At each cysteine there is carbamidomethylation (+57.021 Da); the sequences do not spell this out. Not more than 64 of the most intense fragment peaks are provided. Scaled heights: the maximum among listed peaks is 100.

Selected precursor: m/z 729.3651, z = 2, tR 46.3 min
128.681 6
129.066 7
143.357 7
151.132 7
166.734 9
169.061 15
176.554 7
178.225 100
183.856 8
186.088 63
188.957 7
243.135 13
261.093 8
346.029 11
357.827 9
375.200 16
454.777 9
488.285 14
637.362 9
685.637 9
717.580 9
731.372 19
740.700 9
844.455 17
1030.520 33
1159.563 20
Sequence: GQLEGEINELNNK
Confidence: 99%
Competing matches: n/a
Calculated mass: 1456.7158 Da; Error: -0.1 ppm; Source protein: Uncharacterized protein (PBANKA_1125300, A0A509AMI9); Location: 679-691; Organism: Plasmodium berghei; Neutral mass: 1456.716 Da; Residues whose order the peaks leave open: G1-Q2, G5-E6, N8-E9, N11-K13
Ion assignments: 186.088 -> b2, 1030.520 -> y9, 1159.563 -> y10, 731.372 -> y6, 844.455 -> y7, 375.200 -> y3, 169.061 -> b2-NH3, 488.285 -> y4, 243.135 -> internal-LE

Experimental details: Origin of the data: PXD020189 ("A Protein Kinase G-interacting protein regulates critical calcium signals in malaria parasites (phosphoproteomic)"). The sample was obtained from Plasmodium berghei ANKA. The study examines how the cGMP-dependent protein kinase PKG controls calcium signals in malaria parasites through its partner protein ICM1. Phosphoproteomic analysis in Plasmodium berghei gametocytes maps a densely phosphorylated ICM1 region whose phosphorylation depends on PKG activity. Experimental condition: strain: ANKA. Digestion was done with trypsin. What were the spectra measured on? Orbitrap Fusion Lumos.